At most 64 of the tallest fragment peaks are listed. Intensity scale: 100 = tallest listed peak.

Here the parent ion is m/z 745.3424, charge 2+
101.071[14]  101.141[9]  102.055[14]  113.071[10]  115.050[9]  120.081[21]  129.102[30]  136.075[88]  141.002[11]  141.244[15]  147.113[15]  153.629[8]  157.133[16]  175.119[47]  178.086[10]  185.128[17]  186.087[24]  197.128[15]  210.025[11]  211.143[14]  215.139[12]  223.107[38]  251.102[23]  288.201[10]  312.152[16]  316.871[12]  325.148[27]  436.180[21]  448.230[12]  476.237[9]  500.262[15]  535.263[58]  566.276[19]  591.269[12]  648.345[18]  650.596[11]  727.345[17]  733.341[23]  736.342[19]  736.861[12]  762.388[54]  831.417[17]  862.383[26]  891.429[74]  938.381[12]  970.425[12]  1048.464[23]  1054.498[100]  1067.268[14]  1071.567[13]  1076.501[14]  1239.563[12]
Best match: YSGQYENISC[+57.0215]LR - very high, 99%
Modifications: carbamidomethylation on C10 | Calculated mass: 1488.6667 Da | Precursor error: +2.4 ppm | Share of listed intensity explained: 54% | Cleavages seen: 9 of 11 | Protein match: tRNA (guanine-N(7)-)-methyltransferase (AXG93_2253s1190, A0A176VS63) | Precursor neutral mass: 1488.670 Da | Residues the ladder does not order: Y1-S2, G3-Q4
Fragment assignments: 101.071 [Q immonium] | 102.055 [E immonium] | 136.075 [Y immonium] | 175.119 [y_1] | 186.087 [GQ internal] | 223.107 [a_2] | 251.102 [b_2] | 288.201 [y_2] | 436.180 [b_4] | 448.230 [y_3] | 535.263 [y_4] | 648.345 [y_5] | 762.388 [y_6] | 891.429 [y_7] | 938.381 [b_8-NH3] | 1054.498 [y_8] | 1239.563 [y_10]

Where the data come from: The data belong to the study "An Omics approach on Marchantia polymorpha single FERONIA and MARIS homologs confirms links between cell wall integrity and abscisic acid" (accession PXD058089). Species sampled: Marchantia polymorpha. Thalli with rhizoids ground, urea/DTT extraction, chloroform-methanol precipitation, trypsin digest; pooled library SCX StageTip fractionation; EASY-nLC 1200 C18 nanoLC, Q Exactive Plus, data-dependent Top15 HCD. The digest was prepared with trypsin. Data were collected with HCD fragmentation on Q Exactive Plus.